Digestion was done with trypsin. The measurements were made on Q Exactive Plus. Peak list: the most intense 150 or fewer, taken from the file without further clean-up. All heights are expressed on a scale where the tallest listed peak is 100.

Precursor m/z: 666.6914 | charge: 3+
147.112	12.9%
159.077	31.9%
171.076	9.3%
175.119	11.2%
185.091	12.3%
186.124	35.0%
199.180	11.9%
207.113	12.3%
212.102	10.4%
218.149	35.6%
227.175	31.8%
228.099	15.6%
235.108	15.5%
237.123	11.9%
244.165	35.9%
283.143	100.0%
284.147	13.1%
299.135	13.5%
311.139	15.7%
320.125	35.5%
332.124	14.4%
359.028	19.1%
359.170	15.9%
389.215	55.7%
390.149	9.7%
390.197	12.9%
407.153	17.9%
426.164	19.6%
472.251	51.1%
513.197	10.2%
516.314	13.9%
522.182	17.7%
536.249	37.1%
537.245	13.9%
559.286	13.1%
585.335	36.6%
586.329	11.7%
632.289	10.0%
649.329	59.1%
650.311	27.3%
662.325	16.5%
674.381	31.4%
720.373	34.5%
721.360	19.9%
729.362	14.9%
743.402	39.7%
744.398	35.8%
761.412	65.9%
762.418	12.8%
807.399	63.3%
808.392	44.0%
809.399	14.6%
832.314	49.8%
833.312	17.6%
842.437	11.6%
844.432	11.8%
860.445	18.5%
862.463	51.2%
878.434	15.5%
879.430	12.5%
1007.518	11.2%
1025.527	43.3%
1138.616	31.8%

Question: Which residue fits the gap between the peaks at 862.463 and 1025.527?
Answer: The step is 163.064; tyrosine (Y) has residue mass 163.063 and matches it.

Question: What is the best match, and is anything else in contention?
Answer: SPNFISTIIYTSGTSGKPK
Match confidence: almost certain

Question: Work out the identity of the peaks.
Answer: y1 (147.112); b2 (185.091); y2 (244.165); b3 (299.135); int. PNF (359.170); int. PNFI (472.251); y5 (516.314); b5 (559.286); y7 (674.381); b7-18 (729.362); y8-18 (743.402); y8 (761.412); y8+i (762.418); b8-18 (842.437); b8 (860.445); y9 (862.463); y10-18 (1007.518); y10 (1025.527); y11 (1138.616)
Likely co-fragmented peptide: YFDSFGDLSSASAIM(ox)GNAK, 3+, precursor 666.30. Ions: y2 (218.149); b2 (311.139); y4 (389.215); b3 (426.164); b4 (513.197); y5 (536.249); y6 (649.329); y7 (720.373); y8 (807.399); b7 (832.314); y9 (878.434)